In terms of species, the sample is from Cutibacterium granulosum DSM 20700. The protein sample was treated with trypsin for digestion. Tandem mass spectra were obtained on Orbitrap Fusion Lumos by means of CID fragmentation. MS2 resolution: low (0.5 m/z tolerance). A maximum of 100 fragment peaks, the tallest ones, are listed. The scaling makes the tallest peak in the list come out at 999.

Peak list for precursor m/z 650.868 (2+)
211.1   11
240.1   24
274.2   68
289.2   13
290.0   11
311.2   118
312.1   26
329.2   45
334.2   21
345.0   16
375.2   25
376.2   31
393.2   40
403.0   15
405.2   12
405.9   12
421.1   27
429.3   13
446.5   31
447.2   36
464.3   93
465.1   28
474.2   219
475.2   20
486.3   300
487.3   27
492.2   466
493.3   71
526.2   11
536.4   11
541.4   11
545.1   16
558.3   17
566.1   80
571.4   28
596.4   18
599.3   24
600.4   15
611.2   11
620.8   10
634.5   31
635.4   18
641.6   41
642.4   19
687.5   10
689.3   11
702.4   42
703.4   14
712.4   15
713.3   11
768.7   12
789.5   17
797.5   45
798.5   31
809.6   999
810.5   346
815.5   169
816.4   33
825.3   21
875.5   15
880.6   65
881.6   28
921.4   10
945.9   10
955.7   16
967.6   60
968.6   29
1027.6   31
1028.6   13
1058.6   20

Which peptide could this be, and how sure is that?
VAYSAPLLPDVR - almost certain

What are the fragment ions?
- 274.2: y2
- 334.2: b3
- 393.2: a4
- 421.1: b4
- 464.3: a5
- 474.2: b5-H2O
- 475.2: b5-H2O+i
- 486.3: y4
- 487.3: y4+i
- 492.2: b5
- 493.3: b5+i
- 566.1: y10^2
- 571.4: b6-H2O
- 599.3: y5
- 702.4: b7
- 703.4: b7+i
- 797.5: b8-H2O
- 809.6: y7
- 810.5: y7+i
- 815.5: b8
- 816.4: b8+i
- 880.6: y8
- 881.6: y8+i
- 967.6: y9
- 968.6: y9+i
- 1027.6: b10
- 1028.6: b10+i

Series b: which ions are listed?
b3, b4, b5, b7, b8 and b10.

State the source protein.
precorrin-2 dehydrogenase (H641_08812, U1GAG4), residues 113 to 124; it is shared, with other genes numbering 1.